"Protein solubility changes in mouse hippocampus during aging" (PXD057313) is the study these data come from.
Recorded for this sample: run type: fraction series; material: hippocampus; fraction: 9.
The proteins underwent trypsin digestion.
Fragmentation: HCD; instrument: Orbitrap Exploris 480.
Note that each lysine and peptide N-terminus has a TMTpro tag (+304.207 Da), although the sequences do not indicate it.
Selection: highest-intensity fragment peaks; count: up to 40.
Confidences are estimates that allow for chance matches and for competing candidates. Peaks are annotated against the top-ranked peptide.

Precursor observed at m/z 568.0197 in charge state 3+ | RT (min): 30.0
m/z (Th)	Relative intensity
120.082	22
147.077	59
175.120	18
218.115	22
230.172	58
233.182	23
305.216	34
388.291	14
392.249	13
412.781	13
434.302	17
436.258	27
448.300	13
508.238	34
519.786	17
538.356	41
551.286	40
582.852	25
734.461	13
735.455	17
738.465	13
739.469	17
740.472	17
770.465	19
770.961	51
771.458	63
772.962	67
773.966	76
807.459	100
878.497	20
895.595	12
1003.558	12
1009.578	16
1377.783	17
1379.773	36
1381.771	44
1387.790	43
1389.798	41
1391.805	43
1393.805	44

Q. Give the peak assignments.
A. 538.356 (y2) | 807.459 (y5) | 878.497 (y6) | 392.249 (b1) | 412.781 (b2^2) | 895.595 (b3) | 448.300 (b3^2) | 582.852 (b6^2) | 305.216 (cleaved tag)

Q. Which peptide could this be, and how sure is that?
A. SKAPGDKS
How sure: high, 95%
Next best: none found

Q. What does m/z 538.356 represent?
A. For m/z 538.356, the assignment is y2: the last 2 residues (KS), charge 1+.

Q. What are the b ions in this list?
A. b1, b2, b3 and b6.

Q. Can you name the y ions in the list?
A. y2, y5 and y6.